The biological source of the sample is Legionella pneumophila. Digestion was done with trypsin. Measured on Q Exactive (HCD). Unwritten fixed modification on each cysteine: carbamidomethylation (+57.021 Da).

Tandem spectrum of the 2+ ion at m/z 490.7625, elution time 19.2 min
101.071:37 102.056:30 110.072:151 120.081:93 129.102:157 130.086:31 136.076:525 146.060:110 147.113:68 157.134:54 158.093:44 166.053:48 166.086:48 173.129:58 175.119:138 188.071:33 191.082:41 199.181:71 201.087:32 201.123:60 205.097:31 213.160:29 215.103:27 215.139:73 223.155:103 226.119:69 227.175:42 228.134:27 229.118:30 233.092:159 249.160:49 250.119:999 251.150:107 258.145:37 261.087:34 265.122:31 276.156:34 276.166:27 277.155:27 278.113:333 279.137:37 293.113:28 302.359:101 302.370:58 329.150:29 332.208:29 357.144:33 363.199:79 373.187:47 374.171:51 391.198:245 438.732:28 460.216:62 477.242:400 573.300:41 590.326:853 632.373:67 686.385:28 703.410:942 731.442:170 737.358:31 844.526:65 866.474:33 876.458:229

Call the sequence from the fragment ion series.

Precursor m/z = 490.7625, charge = 2+, neutral mass = 979.510 Da.

The y ions, taken from the C-terminus, build up from water plus a proton (19.018):
y1 175.119: +156.101 = R
y2 276.166: +101.047 = T
y3 363.199: +87.033 = S
y4 477.242: +114.043 = N
y5 590.326: +113.084 = L/I
y6 703.410: +113.084 = L/I
y7 866.474: +163.064 = Y
Last y -> MH+ (whole peptide): 114.04 = N

b series, read from the N-terminus, starting from a proton (1.007):
b2 278.113: +277.106 = a mass that would fit N + Y
b3 391.198: +113.085 = L/I

The spectrum matches NYLINSTR, whose calculated mass is 979.509 Da. Telling L from I takes more than these masses.

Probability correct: 99%
Ion assignments: [(136.076, "imm Y"), (158.093, "y1-17"), (175.119, "y1"), (199.181, "int LI-28"), (227.175, "int LI"), (228.134, "int IN"), (249.160, "int YL-28"), (250.119, "a2"), (261.087, "b2-17"), (276.166, "y2"), (277.155, "int YL"), (278.113, "b2"), (363.199, "y3"), (373.187, "b3-18"), (374.171, "b3-17"), (391.198, "b3"), (460.216, "y4-17"), (477.242, "y4"), (573.300, "y5-17"), (590.326, "y5"), (686.385, "y6-17"), (703.410, "y6"), (866.474, "y7")]